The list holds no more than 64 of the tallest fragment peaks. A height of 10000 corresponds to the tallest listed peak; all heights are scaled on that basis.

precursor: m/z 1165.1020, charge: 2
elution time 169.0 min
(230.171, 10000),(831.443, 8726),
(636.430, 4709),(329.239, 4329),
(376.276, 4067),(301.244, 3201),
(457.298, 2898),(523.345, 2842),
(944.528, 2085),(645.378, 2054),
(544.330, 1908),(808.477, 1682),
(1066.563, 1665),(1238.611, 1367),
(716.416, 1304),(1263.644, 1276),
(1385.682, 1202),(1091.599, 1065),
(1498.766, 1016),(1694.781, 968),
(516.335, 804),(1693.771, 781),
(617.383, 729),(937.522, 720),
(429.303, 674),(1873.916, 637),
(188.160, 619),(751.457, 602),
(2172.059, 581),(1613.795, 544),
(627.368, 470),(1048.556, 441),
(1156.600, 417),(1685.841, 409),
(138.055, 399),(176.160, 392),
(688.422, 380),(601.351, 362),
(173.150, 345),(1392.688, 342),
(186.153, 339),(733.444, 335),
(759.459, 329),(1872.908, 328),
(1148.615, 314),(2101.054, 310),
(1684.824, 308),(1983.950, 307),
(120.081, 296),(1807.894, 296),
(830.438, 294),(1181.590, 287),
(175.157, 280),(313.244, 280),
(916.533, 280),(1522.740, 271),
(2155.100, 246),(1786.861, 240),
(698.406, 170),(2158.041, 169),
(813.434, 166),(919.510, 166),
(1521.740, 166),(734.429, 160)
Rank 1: (+229.16)-VQSTADIFGDEEGDLFK(+229.16)
Estimated confidence: 99%
Precursor error: +0.1 ppm
Explained intensity: 93%
Precursor neutral mass: 2328.189 Da
Residues the ladder does not order: none
Fragment matches: imm(F) = 120.081, whole tag = 230.171, a1 = 301.244, b1 = 329.239, y1 = 376.276, a2 = 429.303, b2 = 457.298, a3 = 516.335, y2 = 523.345, b3 = 544.330, a4 = 617.383, b4-18 = 627.368, y3 = 636.430, b4 = 645.378, a5 = 688.422, b5-18 = 698.406, b5 = 716.416, y4-18 = 733.444, y4-17 = 734.429, y4 = 751.457, y5 = 808.477, b6-18 = 813.434, b6 = 831.443, a7 = 916.533, y6-18 = 919.510, y6 = 937.522, b7 = 944.528, y7-18 = 1048.556, y7 = 1066.563, b8 = 1091.599, b9 = 1148.615, parent-17^2+ = 1156.600, y8 = 1181.590, y9 = 1238.611, b10 = 1263.644, y10 = 1385.682, b11 = 1392.688, y11 = 1498.766, b12 = 1521.740, b12 M+1 = 1522.740, y12 = 1613.795, y13 = 1684.824, y13 M+1 = 1685.841, b14 = 1693.771, b14 M+1 = 1694.781, y15 = 1872.908, y15 M+1 = 1873.916, y16-17 = 1983.950

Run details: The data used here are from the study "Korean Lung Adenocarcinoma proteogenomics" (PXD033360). Source organism: Homo sapiens. The sample: material: lung tissue; clinical group: never-smoker lung adenocarcinoma without EGFR or ALK alteration; extract: tryptic peptides, high-pH reversed-phase fraction, global proteome; fraction: 7. Enzymatic digestion was performed using trypsin. Acquisition details: instrument Q Exactive, fragmentation HCD.